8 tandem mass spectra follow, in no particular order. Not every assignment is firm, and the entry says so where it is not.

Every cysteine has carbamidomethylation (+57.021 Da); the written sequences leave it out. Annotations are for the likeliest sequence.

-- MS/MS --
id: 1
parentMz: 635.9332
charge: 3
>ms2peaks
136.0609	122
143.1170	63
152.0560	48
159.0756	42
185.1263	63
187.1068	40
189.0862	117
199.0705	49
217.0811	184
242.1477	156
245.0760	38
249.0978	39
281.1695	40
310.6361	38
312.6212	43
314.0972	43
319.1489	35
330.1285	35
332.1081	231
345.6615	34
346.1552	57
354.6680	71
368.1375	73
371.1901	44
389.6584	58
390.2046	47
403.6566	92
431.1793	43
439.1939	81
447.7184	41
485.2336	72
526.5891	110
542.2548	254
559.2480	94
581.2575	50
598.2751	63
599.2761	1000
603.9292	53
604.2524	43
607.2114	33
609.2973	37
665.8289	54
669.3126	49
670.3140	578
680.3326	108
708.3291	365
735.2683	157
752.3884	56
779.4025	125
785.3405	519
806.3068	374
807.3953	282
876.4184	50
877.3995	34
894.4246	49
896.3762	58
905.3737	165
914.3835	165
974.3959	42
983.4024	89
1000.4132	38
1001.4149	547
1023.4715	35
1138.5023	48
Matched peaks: {"y1 +R[Label:13C(6)15N(4)]": 185.1263, "y2 +G": 242.1477, "y3 +E": 371.1901, "y4 +N": 485.2336, "y5 +G": 542.2548, "y6 +G": 599.2761, "y7 +A": 670.3140, "y8 +D": 785.3405, "y9 +E": 914.3835, "y10 +S": 1001.4149, "b5": 607.2114, "b6 +Q": 735.2683, "b6++": 368.1375, "b7 +A": 806.3068, "b7++": 403.6566, "b8 +V": 905.3737, "y9-H2O": 896.3762, "y10-H2O": 983.4024, "b6-H3PO4++": 319.1489, "b7-H3PO4": 708.3291, "b7-H3PO4++": 354.6680, "b8-H3PO4": 807.3953, "b9-H3PO4": 894.4246, "b9-H2O": 974.3959, "b9-H3PO4++": 447.7184, "b10-H3PO4": 1023.4715, "b11-H3PO4": 1138.5023, "int. VS": 187.1068, "int. SE-CO": 189.0862, "int. SE-H2O": 199.0705, "int. SE": 217.0811, "int. ED": 245.0760, "int. SED-H2O": 314.0972, "int. SED": 332.1081, "int. VSED": 431.1793}
Interpretation: S[Phospho]DSR[Label:13C(6)15N(4)]AQAVSEDAGGNEGR[Label:13C(6)15N(4)]
Probability correct: 50%
Other contenders: SDS[Phospho]R[Label:13C(6)15N(4)]AQAVSEDAGGNEGR[Label:13C(6)15N(4)] 50%
Taxon: Homo sapiens

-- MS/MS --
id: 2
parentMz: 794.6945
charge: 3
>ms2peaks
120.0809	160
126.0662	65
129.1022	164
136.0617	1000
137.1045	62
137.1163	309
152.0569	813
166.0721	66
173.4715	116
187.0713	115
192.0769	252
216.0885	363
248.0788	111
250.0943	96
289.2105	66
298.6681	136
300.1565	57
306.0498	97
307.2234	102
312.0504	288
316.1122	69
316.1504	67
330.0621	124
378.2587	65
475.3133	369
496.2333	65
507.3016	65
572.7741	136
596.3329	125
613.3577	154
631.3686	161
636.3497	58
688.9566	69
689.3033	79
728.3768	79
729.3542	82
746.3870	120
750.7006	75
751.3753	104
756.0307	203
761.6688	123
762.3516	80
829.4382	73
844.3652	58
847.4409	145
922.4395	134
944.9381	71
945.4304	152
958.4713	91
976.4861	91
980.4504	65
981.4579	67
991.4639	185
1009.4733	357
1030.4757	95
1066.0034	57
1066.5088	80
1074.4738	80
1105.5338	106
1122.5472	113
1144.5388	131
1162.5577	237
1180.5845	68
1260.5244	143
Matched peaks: {"y4": 475.3133, "y6 +SS[Phospho]": 729.3542, "y7 +D": 844.3652, "y8 +T": 945.4304, "y9 +E": 1074.4738, "y11 +GE": 1260.5244, "b3 +K[Label:13C(6)15N(2)]AV": 307.2234, "b4 +A": 378.2587, "b5 +E": 507.3016, "b6 +E": 636.3497, "b7 +D": 751.3753, "b9 +NG": 922.4395, "b10 +S": 1009.4733, "b11 +I": 1122.5472, "y1-H2O": 137.1163, "y6-H3PO4": 631.3686, "y7-H3PO4": 746.3870, "y8-H3PO4": 847.4409, "y9-H3PO4": 976.4861, "b3-H2O": 289.2105, "b10-H2O": 991.4639, "b10-H2O++": 496.2333, "b11-NH3": 1105.5338, "b12-NH3": 1162.5577, "int. VAE": 300.1565, "int. GEE": 316.1122}
Interpretation: K[Label:13C(6)15N(2)]AVAEEDNGSIGEETDSS[Phospho]PGR[Label:13C(6)15N(4)]K[Label:13C(6)15N(2)]
Probability correct: 90%
Other contenders: K[Label:13C(6)15N(2)]AVAEEDNGSIGEETDS[Phospho]SPGR[Label:13C(6)15N(4)]K[Label:13C(6)15N(2)] 10%
Formula: C73[13C]18H151N20[15N]8O43P
Intensity explained: 37%
Taxon: Homo sapiens
Residues the ladder does not order: K1-V3, N8-G9, G12-E13, S17-S18, P19-K22

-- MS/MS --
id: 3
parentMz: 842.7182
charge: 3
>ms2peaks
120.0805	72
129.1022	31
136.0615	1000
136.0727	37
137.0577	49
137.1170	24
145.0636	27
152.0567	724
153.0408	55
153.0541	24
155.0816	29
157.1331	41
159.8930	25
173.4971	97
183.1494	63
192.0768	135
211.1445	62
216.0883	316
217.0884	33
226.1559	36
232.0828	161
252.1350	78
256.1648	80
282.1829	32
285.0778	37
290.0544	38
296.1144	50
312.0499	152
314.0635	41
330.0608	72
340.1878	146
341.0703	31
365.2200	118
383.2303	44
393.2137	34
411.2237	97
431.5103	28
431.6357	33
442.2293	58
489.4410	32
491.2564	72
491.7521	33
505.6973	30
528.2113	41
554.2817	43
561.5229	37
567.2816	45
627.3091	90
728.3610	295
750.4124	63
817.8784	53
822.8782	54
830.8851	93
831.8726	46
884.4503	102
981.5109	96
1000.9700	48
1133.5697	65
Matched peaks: none
Interpretation: not identified

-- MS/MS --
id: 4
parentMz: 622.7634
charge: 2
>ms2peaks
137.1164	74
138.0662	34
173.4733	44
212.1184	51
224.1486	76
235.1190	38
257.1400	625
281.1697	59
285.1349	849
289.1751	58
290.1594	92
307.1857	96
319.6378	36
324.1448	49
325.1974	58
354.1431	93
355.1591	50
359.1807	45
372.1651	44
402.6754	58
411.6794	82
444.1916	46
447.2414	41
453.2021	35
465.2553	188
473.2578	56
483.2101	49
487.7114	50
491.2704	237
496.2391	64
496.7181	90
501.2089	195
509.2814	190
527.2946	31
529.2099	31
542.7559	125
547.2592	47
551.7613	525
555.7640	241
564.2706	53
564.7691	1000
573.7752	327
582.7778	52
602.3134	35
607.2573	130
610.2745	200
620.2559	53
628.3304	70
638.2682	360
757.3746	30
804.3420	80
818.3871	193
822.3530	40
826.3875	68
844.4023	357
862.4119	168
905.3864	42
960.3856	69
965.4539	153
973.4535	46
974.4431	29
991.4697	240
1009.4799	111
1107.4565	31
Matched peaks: {"y5": 607.2573, "y8 +SEH": 960.3856, "y9 +F": 1107.4565, "b2 +HF": 285.1349, "b3 +S": 372.1651, "b4 +E": 501.2089, "b5 +H": 638.2682, "b5++": 319.6378, "b7 +PS": 822.3530, "b7++": 411.6794, "y1-H2O": 137.1164, "y2-H3PO4": 224.1486, "y3-H3PO4": 325.1974, "y5-H3PO4": 509.2814, "y8-H3PO4": 862.4119, "y9-H3PO4": 1009.4799, "b5-H2O": 620.2559, "b7-H2O": 804.3420, "b7-H2O++": 402.6754, "b8-H2O": 905.3864, "b8-H2O++": 453.2021, "b9-H3PO4++": 496.7181, "a2": 257.1400, "a5": 610.2745, "precursor-H3PO4++": 573.7752, "int. HP": 235.1190, "int. SEH": 354.1431}
Interpretation: HFSEHPSTS[Phospho]K[Label:13C(6)15N(2)]
Probability correct: 80%
Other contenders: HFSEHPST[Phospho]SK[Label:13C(6)15N(2)] 20%
Taxon: Homo sapiens

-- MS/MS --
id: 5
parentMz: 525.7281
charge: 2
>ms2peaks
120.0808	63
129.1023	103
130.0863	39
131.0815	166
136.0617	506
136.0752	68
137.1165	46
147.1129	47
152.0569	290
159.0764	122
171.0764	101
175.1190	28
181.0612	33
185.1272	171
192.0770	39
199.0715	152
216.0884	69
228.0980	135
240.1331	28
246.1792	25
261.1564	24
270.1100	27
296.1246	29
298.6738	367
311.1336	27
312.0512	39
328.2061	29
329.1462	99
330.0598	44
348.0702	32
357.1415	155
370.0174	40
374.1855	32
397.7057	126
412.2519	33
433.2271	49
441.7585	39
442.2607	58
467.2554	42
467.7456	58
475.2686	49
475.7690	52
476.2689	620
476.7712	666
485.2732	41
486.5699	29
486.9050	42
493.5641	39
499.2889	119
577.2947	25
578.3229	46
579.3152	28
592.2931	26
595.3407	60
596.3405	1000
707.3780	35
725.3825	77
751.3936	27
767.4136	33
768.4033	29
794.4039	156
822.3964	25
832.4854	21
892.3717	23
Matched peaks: {"y1 +R[Label:13C(6)15N(4)]": 185.1272, "y3 +LN": 412.2519, "y4 +S": 499.2889, "y5 +P": 596.3405, "y5++": 298.6738, "y6 +E": 725.3825, "y7 +S[Phospho]": 892.3717, "b2 +SA": 159.0764, "y5-H2O": 578.3229, "y5-NH3": 579.3152, "y6-H2O": 707.3780, "y7-H3PO4": 794.4039, "y7-H3PO4++": 397.7057, "y8-H3PO4++": 433.2271, "b3-H3PO4": 228.0980, "b4-H3PO4": 357.1415, "a2": 131.0815}
Interpretation: SAS[Phospho]EPSLNR[Label:13C(6)15N(4)]
Probability correct: 99%
Other contenders: -
Formula: C32[13C]6H66N9[15N]4O19P
Intensity explained: 41%
Taxon: Homo sapiens
Residues the ladder does not order: S1-A2, L7-N8

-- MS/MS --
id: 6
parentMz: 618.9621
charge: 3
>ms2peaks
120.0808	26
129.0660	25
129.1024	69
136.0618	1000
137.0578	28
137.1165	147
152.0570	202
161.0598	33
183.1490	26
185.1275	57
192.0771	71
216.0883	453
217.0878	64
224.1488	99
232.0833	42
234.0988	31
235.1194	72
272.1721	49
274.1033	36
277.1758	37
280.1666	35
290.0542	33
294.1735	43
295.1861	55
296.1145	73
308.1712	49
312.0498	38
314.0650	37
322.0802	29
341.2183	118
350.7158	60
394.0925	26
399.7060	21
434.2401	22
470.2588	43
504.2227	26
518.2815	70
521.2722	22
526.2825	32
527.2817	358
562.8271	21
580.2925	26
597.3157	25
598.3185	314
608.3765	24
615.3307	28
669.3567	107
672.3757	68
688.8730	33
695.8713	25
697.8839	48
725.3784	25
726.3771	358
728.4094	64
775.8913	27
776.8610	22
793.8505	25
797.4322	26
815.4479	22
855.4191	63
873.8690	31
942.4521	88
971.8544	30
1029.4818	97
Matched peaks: {"y1 +R[Label:13C(6)15N(4)]": 185.1275, "y3 +GV": 341.2183, "y4 +E": 470.2588, "y5 +G": 527.2817, "y6 +A": 598.3185, "y7 +A": 669.3567, "y8 +G": 726.3771, "y9 +E": 855.4191, "y10 +S": 942.4521, "y11 +S": 1029.4818, "b2 +SK[Label:13C(6)15N(2)]": 224.1488, "b3 +A": 295.1861, "b3-H2O": 277.1758, "b6-H3PO4": 518.2815, "b7-H3PO4": 615.3307, "b7-H3PO4++": 308.1712, "b9-H3PO4": 815.4479, "int. SEG": 274.1033, "int. PGS[Phospho]": 322.0802}
Interpretation: SK[Label:13C(6)15N(2)]APGS[Phospho]PLSSEGAAGEGVR[Label:13C(6)15N(4)]
Probability correct: 98%
Other contenders: -
Formula: C60[13C]12H122N17[15N]6O31P
Intensity explained: 38%
Taxon: Homo sapiens
Residues the ladder does not order: S1-K2, P4-L8, G17-V18

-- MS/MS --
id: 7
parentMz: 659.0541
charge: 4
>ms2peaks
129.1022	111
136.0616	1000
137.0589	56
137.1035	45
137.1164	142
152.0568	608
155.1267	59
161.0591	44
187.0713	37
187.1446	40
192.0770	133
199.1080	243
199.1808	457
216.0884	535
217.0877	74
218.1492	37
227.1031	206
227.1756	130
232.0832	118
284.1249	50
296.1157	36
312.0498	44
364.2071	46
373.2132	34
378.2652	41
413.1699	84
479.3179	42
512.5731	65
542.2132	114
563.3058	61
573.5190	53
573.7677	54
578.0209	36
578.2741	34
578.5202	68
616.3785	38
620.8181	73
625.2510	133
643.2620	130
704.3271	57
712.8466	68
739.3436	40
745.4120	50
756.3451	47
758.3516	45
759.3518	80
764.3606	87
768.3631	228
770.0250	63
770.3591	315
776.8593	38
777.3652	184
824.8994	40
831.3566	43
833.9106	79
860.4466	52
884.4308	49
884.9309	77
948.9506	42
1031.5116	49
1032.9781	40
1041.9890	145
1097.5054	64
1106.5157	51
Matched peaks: {"y1 +K[Label:13C(6)15N(2)]": 155.1267, "y3 +SK[Label:13C(6)15N(2)]": 378.2652, "y4 +T": 479.3179, "y5 +H": 616.3785, "y6 +E": 745.4120, "y6++": 373.2132, "y7 +D": 860.4466, "y9++ +EK[Label:13C(6)15N(2)]": 563.3058, "y10++ +D": 620.8181, "b2 +LL": 227.1756, "b7": 768.3631, "y1-H2O": 137.1164, "y6-H2O++": 364.2071, "y12-H3PO4++": 712.8466, "y13-H3PO4++": 777.3652, "y14-H3PO4++": 833.9106, "y15-H3PO4++": 884.4308, "y16-H3PO4++": 948.9506, "y18-H3PO4++": 1041.9890, "y19-H3PO4++": 1106.5157, "a2": 199.1808, "int. PEG": 284.1249, "int. PEGE": 413.1699, "int. PEGEE": 542.2132, "int. PEGEET": 643.2620, "y15-H3PO4++ 13C": 884.9309}
Interpretation: LLPEGEETLES[Phospho]DDEK[Label:13C(6)15N(2)]DEHTSK[Label:13C(6)15N(2)]K[Label:13C(6)15N(2)]
Probability correct: 99%
Other contenders: -
Formula: C87[13C]18H170N21[15N]6O48P
Intensity explained: 34%
Taxon: Homo sapiens
Residues the ladder does not order: P3-E7, T8-D12, E14-K15, S20-K21

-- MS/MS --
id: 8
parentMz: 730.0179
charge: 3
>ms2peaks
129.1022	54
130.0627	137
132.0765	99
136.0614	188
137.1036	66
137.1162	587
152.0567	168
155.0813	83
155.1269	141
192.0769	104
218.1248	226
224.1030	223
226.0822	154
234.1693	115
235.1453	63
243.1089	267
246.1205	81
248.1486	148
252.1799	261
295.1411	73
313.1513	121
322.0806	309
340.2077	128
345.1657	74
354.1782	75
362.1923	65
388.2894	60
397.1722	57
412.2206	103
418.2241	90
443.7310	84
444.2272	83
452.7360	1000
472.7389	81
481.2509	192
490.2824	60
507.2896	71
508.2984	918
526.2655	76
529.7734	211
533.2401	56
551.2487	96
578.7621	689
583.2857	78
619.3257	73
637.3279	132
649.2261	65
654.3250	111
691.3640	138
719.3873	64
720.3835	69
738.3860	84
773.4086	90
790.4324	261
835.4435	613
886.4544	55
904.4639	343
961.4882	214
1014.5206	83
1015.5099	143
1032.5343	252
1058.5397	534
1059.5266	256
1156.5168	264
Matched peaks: {"y1 +K[Label:13C(6)15N(2)]": 155.1269, "y3 +GQ": 340.2077, "y5 +PA": 508.2984, "y7 +TE": 738.3860, "y8 +P": 835.4435, "y8++": 418.2241, "y11 +PGS[Phospho]": 1156.5168, "y11++": 578.7621, "b2 +NQ": 243.1089, "b6": 691.3640, "b7 +V": 790.4324, "b8 +N": 904.4639, "b8++": 452.7360, "b9 +G": 961.4882, "b9++": 481.2509, "b10 +A": 1032.5343, "y1-H2O": 137.1162, "y6-H2O": 619.3257, "y7-H2O": 720.3835, "y11-H3PO4": 1058.5397, "y11-H3PO4++": 529.7734, "b2-NH3": 226.0822, "b3-NH3": 362.1923, "b7-NH3": 773.4086, "b8-H2O": 886.4544, "b8-H2O++": 443.7310, "b8-NH3++": 444.2272, "b9-NH3++": 472.7389, "b10-H2O": 1014.5206, "b10-NH3": 1015.5099, "int. PG": 155.0813, "int. K[Label:13C(6)15N(2)]P": 234.1693, "int. PSQ-H2O": 295.1411, "int. PSQ": 313.1513, "int. PGS[Phospho]": 322.0806, "int. PAGQ": 354.1782, "int. PSQV": 412.2206, "int. PSQVN": 526.2655, "int. PSQVNG": 583.2857, "int. PGS[Phospho]PTE": 649.2261, "y11-H3PO4 13C": 1059.5266}
Interpretation: NQK[Label:13C(6)15N(2)]PSQVNGAPGS[Phospho]PTEPAGQK[Label:13C(6)15N(2)]
Probability correct: 99%
Other contenders: -
Formula: C75[13C]12H143N24[15N]4O35P
Intensity explained: 78%
Taxon: Homo sapiens
Residues the ladder does not order: N1-Q2, K3-Q6, P11-S13, T15-E16, P17-A18, G19-Q20

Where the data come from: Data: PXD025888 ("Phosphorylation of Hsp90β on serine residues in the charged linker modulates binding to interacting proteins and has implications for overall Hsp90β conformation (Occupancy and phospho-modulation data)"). Sample species: Homo sapiens. Measured on Orbitrap Fusion.